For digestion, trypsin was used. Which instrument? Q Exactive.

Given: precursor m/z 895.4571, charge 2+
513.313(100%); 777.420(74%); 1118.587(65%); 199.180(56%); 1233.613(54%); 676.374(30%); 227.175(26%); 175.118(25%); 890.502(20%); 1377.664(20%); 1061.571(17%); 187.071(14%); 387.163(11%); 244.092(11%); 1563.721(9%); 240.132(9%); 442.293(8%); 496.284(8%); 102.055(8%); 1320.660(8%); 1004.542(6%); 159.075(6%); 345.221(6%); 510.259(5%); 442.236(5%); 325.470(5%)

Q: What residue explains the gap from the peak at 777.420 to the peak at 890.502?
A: gap=113.082; residue=leucine or isoleucine (L/I); residue mass=113.084

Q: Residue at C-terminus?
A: Arginine (R).

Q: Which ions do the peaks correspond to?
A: 175.118 -> y1 +R | 345.221 -> y3 +AV | 513.313 -> y5 +PA | 676.374 -> y6 +Y | 777.420 -> y7 +T | 890.502 -> y8 +I | 1004.542 -> y9 +N | 1061.571 -> y10 +G | 1118.587 -> y11 +G | 1233.613 -> y12 +N(deam) | 1320.660 -> y13 +S | 1377.664 -> y14 +G | 1563.721 -> y16 +GE | 227.175 -> b2 +IL | 496.284 -> y5-NH3 | 199.180 -> a2 | 159.075 -> int. GE-CO | 187.071 -> int. GE | 240.132 -> int. PAA | 244.092 -> int. GEG | 102.055 -> immonium E

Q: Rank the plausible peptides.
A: ILGEGSN(deam)GGNITYPAAVR (0.99)

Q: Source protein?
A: Alpha-D-phosphohexomutase alpha/beta/alpha domain-containing protein (HMPREF9195_00290, A0AA87TH41, Treponema medium), residues 414 to 431.

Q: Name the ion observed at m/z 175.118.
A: The signal at m/z 175.118 is annotated y1: the last residue (R), charge 1+.